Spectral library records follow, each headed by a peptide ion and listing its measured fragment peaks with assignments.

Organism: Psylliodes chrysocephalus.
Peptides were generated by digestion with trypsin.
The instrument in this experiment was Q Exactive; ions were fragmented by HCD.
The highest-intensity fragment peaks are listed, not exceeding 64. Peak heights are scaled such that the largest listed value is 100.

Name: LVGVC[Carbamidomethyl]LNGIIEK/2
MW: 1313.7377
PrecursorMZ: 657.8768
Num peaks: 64
120.081 20
129.102 31 y1-H2O
133.043 12 immonium C(cam)
136.076 11
143.118 100
147.113 13 y1
157.097 8
157.134 30
173.129 9
175.119 10
185.128 16
185.165 100 a2
188.139 30
199.181 11
201.123 10
205.097 5
213.160 43 b2
215.139 8
225.122 6
227.176 7
229.118 9
230.150 6
232.110 5
243.134 7
249.159 6
251.122 14
254.148 13
258.144 5 y2-H2O
260.107 8
270.181 29 b3
271.178 7
274.121 5
276.157 8 y2
284.196 5 int GII
299.171 40
314.170 8
317.127 7 int GVC[Carbamidomethyl]
341.257 14
389.240 9 y3
412.255 15
417.244 9
473.754 10 y8^2
532.275 6
559.349 9 y5
563.789 5
606.325 6
622.314 9
661.316 8
673.387 15 y6
674.379 7
751.363 6
786.472 15 y7
790.357 19
867.453 5
903.441 34
946.503 37 y8
1016.526 56
1037.544 7
1045.566 5 y9
1087.563 6
1094.525 5
1102.590 52 y10
1127.554 11
1144.587 14
ID confidence: 99%

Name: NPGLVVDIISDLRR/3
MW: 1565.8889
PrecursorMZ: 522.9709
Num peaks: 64
120.081 42
129.102 16
130.086 10
136.075 13
147.113 16
155.081 10
157.133 10
175.119 20 y1
184.108 7 a2
185.165 8
195.076 12 b2-NH3
199.181 20
200.139 18
201.123 62
207.112 6
212.104 16 b2
222.655 17 y3^2
227.174 13
228.134 8
229.118 18
235.071 7
252.097 9 b3-NH3
256.166 7
268.166 12 int PGL
269.124 4 b3
278.150 31
298.139 7
298.212 9
305.117 8
369.177 8
369.248 9 int GLVV
377.207 18
387.187 6
436.768 34 y7^2
444.306 6 y3
446.270 17
456.269 7
462.266 11
484.956 43 y13^3
488.283 12
488.621 12
490.282 7
494.280 19 y8^2
505.281 17
511.289 18
511.619 69
527.354 7
543.817 100 y9^2
545.337 26
591.334 16
593.352 52 y10^2
629.338 6 y5-NH3
646.363 6 y5
649.894 36 y11^2
650.887 4
658.432 14
678.404 63 y12^2
683.397 12
726.940 6 y13^2
727.426 7
729.460 9
738.397 8
816.489 39
825.436 7
ID confidence: 99%

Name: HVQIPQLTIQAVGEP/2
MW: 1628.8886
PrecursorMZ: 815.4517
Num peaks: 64
116.071 44 y1
120.081 14
129.102 14 int VG-CO
136.076 13
143.118 8 int AV-CO
147.112 8
157.097 7 int VG
159.092 6
171.113 10 int AV
175.119 11
183.149 10 int IP-CO
185.129 6
187.071 16 int GE
187.108 7
199.180 6
200.103 15 int QA
209.139 6 a2
211.143 11 int IP
215.139 9 int LT
226.119 10 int PQ
227.103 26 y2-H2O
228.135 11 int VQ
231.098 7
237.135 15 b2
242.150 18 int QI
258.145 7
282.180 11
286.140 16 int VGE
299.171 10 int QAV
313.187 7 int IQA
339.206 7 int QIP
343.199 10 int QLT
347.181 11 b3-H2O
357.177 14 int AVGE
365.192 14 b3
401.204 6 y4
408.739 11 b7^2
450.258 52 b8-H2O^2
459.264 39 b8^2
478.277 66 b4
485.234 6
506.801 82 b9-H2O^2
515.804 16 b9^2
569.342 8
570.831 11 b10-H2O^2
579.835 18 b10^2
606.350 8 b11-H2O^2
615.354 100 b11^2
681.396 15 int PQLTIQ
703.389 16 b6
752.435 7
899.513 22 b8-H2O
917.521 35 b8
987.516 7
1012.597 11 b9-H2O
1030.606 32 b9
1061.558 6
1083.535 14
1116.557 13
1158.664 14 b10
1215.627 6
1229.700 27 b11
1328.776 12 b12
1514.853 8
ID confidence: 99%